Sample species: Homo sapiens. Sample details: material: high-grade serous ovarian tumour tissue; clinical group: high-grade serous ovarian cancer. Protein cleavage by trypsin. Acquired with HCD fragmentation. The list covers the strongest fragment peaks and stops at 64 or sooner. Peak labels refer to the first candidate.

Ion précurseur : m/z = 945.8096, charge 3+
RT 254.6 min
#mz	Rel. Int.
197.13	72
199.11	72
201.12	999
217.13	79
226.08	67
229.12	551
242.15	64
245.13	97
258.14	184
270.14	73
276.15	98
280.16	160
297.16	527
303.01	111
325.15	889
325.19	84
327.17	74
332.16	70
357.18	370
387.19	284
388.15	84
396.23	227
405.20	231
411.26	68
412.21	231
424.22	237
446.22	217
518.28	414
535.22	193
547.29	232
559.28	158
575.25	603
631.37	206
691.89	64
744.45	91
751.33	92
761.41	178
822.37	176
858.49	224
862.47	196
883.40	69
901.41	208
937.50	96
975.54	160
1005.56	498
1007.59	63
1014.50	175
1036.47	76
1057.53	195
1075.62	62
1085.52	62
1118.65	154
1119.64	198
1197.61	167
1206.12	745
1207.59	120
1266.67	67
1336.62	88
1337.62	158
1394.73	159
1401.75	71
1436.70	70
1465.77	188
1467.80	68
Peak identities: y2 +EK = 276.15, y3 +E = 405.20, y4 +L = 518.28, y5 +L = 631.37, y6 +L = 744.45, y7 +N = 858.49, y8 +F = 1005.56, y9 +I = 1118.65, y11 +EM[Oxidation] = 1394.73, y12 +A = 1465.77, b2 +DI = 229.12, b3 +Q = 357.18, y2-H2O = 258.14, y3-H2O = 387.19, a2 = 201.12, int(PTQ) = 327.17, int(PFS) = 332.16, int(PFSQD) = 575.25
Top candidate: DIQPFSQDPTQLAEM[Oxidation]IFNLLLEEK
Posterior probability: 0.99
Precursor mass error: +0.8 ppm; Matched intensity: 42%; Protein: Signal transducer and activator of transcription 2 (STAT2, P52630); Location: 93-116; Protein's organism: Homo sapiens; Measured neutral mass: 2834.407 Da; Stretches of unproven order: D1-I2, P4-L12, E14-M15, E23-K24